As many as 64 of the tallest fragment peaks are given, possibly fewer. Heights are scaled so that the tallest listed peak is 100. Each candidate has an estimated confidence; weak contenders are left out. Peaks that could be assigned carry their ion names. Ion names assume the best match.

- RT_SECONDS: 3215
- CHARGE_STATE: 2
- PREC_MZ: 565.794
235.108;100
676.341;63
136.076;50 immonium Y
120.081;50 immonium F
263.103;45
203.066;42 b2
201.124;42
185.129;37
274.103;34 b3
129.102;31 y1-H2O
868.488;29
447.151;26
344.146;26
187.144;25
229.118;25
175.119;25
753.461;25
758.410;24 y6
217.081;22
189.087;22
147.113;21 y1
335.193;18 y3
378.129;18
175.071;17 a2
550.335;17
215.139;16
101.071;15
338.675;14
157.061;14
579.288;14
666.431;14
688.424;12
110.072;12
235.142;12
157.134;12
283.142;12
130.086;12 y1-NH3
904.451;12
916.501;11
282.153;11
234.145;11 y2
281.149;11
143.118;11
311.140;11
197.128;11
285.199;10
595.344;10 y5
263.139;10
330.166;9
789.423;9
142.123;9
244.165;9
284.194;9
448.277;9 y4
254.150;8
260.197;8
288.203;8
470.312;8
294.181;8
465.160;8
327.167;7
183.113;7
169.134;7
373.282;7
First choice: SDAVYFLTSK
Probability: 90%
Lower-ranked matches: none close
Share of listed intensity explained: 26% | Cleavages seen: 8 of 9 | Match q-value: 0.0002 | Protein match: FACT complex subunit spt16 (dre4, Q8IRG6) | Observed mass: 1129.573 Da | Specificity: one end was not made by the enzyme | Order not shown by the fragments: S1-D2

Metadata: The sample under study is from Drosophila melanogaster. The digesting enzyme was trypsin. Mass spectrometer: Q Exactive. Fragmentation method: HCD.